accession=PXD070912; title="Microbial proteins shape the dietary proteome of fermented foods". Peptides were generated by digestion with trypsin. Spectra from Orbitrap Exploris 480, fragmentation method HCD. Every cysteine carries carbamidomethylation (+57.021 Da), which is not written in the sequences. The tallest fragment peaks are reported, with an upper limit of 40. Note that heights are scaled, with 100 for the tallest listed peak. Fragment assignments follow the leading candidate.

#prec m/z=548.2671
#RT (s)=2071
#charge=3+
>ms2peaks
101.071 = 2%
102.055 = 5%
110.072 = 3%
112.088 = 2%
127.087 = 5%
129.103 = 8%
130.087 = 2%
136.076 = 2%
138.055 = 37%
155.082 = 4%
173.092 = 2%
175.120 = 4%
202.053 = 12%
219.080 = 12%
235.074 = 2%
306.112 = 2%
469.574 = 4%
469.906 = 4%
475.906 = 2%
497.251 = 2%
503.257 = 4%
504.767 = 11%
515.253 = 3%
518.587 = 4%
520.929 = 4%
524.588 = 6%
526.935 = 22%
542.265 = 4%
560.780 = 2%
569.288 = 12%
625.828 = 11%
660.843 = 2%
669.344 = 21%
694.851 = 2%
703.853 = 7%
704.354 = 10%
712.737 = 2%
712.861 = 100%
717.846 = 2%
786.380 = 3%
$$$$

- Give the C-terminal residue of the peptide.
  It is arginine (R).

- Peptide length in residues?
  Its length is 14 residues.

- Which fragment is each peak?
  175.120 = y1 +R, 504.767 = y8^2, 569.288 = y9^2 +E, 625.828 = y10^2 +I, 669.344 = y11^2 +S, 712.861 = y12^2 +S, 786.380 = y13^2 +M[Oxidation], 524.588 = y13^3, 219.080 = b2 +AM[Oxidation], 306.112 = b3 +S, 560.780 = y9-NH3^2, 703.853 = y12-H2O^2, 704.354 = y12-NH3^2, 155.082 = b2-CH4SO, 526.935 = p-CH4SO^3, 542.265 = p-H2O^3, 235.074 = M[Oxidation]S internal, 102.055 = Imm-E, 112.088 = Imm-R-NH3, 136.076 = Imm-Y

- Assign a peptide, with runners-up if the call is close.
  AM[Oxidation]SSIEGAKERYER
Probability: 99%